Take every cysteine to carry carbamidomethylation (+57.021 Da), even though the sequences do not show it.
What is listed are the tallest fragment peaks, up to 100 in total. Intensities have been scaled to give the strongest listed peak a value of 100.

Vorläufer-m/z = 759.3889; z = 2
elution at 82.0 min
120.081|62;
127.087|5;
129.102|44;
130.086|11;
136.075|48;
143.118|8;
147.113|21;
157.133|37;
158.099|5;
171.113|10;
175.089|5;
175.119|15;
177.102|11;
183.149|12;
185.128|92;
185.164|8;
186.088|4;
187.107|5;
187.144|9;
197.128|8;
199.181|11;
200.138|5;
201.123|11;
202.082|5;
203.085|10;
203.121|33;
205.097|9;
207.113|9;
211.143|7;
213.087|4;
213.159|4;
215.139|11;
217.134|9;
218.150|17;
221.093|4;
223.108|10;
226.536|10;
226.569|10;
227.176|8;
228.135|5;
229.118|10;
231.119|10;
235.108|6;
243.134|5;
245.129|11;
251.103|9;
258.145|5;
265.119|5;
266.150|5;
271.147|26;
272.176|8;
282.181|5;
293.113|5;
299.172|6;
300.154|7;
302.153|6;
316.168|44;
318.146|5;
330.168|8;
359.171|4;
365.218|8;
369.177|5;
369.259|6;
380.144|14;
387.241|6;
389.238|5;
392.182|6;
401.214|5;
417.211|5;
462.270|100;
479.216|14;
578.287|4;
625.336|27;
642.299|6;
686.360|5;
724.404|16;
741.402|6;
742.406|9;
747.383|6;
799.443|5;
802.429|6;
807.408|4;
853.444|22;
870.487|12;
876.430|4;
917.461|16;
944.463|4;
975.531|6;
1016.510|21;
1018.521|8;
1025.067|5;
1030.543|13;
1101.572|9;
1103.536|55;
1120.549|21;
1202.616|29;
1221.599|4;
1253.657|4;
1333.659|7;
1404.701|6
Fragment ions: 120.081 -> Imm-F, 129.102 -> y(1)-H2O, 130.086 -> y(1)-NH3, 136.075 -> Imm-Y, 147.113 -> y(1), 157.133 -> a(2), 175.089 -> int AM-CO, 185.128 -> b(2), 187.107 -> int VS, 200.138 -> y(2)-H2O, 201.123 -> y(2)-NH3, 203.085 -> int AM, 217.134 -> int PF-CO, 218.150 -> y(2), 223.108 -> int SY-CO, 229.118 -> int EV, 245.129 -> int PF, 251.103 -> int SY, 265.119 -> int YE-CO, 293.113 -> int YE, 302.153 -> int AMV, 316.168 -> b(3), 318.146 -> int MVS, 365.218 -> y(3), 380.144 -> int SYE, 392.182 -> int YEV, 462.270 -> y(4), 479.216 -> int VSYE, 625.336 -> y(5), 724.404 -> y(6), 853.444 -> y(7), 1016.510 -> y(8), 1103.536 -> y(9), 1202.616 -> y(10), 1333.659 -> y(11), 1404.701 -> y(12)
Possible peptides:
#1 IAMVSYEVYPFAK (99%)
Chemical formula: C73H108N14O19S; Share of listed intensity explained: 61%; Bonds covered: 12 of 12; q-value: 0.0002; Protein match: Glycogen synthase (glgA, H9UAQ9); Order not shown by the fragments: none

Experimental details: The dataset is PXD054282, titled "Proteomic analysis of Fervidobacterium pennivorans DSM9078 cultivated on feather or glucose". Taxon: Fervidobacterium pennivorans DSM 9078. Conditions of this sample: strain: DSM 9078; genome: CP003260. Cleaved with trypsin. Tandem mass spectra were obtained on Orbitrap Exploris 480.